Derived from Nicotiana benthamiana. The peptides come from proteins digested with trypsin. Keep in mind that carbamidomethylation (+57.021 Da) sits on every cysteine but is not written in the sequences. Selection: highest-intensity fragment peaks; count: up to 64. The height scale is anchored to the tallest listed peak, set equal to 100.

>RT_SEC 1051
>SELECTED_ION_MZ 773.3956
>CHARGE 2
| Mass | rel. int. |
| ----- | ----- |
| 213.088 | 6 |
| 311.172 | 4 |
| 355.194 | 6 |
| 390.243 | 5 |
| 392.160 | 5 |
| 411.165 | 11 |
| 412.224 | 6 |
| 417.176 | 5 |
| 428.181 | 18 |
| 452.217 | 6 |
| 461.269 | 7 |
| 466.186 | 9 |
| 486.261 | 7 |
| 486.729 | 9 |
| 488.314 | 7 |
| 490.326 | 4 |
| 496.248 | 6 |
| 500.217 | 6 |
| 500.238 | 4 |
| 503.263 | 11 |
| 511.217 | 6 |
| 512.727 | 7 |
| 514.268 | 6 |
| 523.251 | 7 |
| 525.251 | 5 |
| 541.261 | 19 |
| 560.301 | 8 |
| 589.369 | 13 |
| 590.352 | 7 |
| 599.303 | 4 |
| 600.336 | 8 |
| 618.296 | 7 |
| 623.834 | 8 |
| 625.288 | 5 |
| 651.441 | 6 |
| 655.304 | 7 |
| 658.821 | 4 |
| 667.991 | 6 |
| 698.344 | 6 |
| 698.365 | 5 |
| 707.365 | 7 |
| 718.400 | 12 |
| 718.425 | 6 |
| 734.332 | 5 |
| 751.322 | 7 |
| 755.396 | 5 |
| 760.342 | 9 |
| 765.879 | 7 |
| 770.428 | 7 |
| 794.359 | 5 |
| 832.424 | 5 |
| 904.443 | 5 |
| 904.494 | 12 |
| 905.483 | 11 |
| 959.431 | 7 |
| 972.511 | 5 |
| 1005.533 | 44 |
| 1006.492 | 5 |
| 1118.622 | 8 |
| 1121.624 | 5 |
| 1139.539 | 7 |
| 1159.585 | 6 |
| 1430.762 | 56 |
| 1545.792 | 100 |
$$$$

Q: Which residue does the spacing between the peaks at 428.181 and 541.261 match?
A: Here the gap is 113.080, a match for leucine or isoleucine (L/I) with its residue mass of 113.084.

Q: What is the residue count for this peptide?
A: Length: 13 residues.

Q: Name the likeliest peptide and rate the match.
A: DPSQITWETVNKK
Probability: 0.99

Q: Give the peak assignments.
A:
- b2, 213.09
- TWE internal, 417.18
- b4, 428.18
- y4, 488.31
- y8++, 503.26
- b5-H2O, 523.25
- b5, 541.26
- y5, 589.37
- y10++, 623.83
- b6-NH3, 625.29
- y12-NH3++, 707.37
- y6, 718.40
- y7, 904.49
- y8, 1005.53
- y9, 1118.62
- b10-H2O, 1139.54
- y12, 1430.76
- parent, 1545.79

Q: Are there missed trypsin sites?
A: Missed sites: 1, after K12.

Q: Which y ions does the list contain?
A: y4, y5, y6, y7, y8, y9, y10 and y12.